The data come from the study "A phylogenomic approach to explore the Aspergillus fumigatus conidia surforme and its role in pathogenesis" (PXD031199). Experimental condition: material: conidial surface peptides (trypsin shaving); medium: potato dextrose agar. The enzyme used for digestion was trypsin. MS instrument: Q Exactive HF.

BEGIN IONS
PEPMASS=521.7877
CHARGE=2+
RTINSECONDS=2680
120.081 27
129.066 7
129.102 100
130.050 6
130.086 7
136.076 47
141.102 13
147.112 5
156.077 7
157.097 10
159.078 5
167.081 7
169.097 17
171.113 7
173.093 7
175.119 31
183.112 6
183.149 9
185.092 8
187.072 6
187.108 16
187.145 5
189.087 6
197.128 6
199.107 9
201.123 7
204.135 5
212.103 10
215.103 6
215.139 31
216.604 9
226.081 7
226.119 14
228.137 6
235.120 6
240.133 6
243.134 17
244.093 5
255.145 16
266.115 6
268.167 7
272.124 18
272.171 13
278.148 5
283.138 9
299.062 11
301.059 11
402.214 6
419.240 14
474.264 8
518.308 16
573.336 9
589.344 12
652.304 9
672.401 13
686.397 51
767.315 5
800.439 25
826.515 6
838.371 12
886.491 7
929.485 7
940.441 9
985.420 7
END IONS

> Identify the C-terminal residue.
It is arginine (R).

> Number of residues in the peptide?
Residue count: 9.

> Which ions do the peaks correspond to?
imm(F): 120.08
y1: 175.12
a2: 215.14
b2: 243.13
y2-17: 255.15
internal-PAV: 268.17
y2: 272.17
internal-NPA: 283.14
y3-17: 402.21
y3: 419.24
y4: 518.31
y5: 589.34
y6: 686.40
y7: 800.44
y8: 929.49

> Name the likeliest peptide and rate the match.
IENPAVFPR (0.99)

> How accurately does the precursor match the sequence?
theoretical_mz=521.7876; error=+0.1 ppm.

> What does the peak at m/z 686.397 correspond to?
Assignment for m/z 686.397: y6, i.e. the last 6 residues (PAVFPR), charge 1+.